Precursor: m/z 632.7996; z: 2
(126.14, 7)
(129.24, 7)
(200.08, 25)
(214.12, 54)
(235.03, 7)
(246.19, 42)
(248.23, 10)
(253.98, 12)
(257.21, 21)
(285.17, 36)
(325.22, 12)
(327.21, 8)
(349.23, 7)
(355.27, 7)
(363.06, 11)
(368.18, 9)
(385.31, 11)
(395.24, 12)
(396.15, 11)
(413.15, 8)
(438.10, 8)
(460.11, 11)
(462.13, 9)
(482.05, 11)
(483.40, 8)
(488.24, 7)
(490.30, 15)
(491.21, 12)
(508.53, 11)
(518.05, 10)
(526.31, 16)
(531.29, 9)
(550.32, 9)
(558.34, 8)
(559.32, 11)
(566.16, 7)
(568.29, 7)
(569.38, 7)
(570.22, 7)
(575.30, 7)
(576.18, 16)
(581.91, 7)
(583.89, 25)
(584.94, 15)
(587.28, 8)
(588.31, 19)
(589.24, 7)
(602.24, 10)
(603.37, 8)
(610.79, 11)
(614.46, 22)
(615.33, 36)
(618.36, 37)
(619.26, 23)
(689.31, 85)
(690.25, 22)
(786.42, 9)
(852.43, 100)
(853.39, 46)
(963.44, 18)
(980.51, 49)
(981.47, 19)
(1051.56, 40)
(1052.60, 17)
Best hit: GGVAQYAQEDAR [0.99]
Chemical formula: C52H81N17O20
Theoretical neutral mass: 1263.5844 Da
Error: +0.2 ppm
Matched intensity: 59%
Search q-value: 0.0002
Taxon: Nitratidesulfovibrio vulgaris
Stretches of unproven order: G1-V3, E9-D10, A11-R12
Assignments: 214.12 (b3) | 246.19 (y2) | 257.21 (a4) | 285.17 (b4) | 385.31 (a5) | 395.24 (b5-18) | 413.15 (b5) | 490.30 (y4) | 526.31 (y9(2+)) | 558.34 (b6-18) | 559.32 (b6-17) | 576.18 (b6 or y10(2+)) | 618.36 (y5) | 689.31 (y6) | 690.25 (y6 M+1) | 852.43 (y7) | 853.39 (y7 M+1) | 963.44 (y8-17) | 980.51 (y8) | 981.47 (y8 M+1) | 1051.56 (y9) | 1052.60 (y9 M+1)

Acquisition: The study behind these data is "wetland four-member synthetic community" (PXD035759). The sample: organism: Ruminiclostridium cellulolyticum + Desulfovibrio vulgaris + Methanospirillum hungatei + Methanosaeta concilii; strain: H10 + Hildenborough + JF-1 + GP6; material: cells (quad-culture cell pellet); medium: modified VM medium with 10 g/L cellulose. Enzymatic digestion was performed using trypsin. These are HCD spectra acquired on LTQ Orbitrap Elite. Low-resolution MS/MS; allow 0.5 m/z on fragment masses.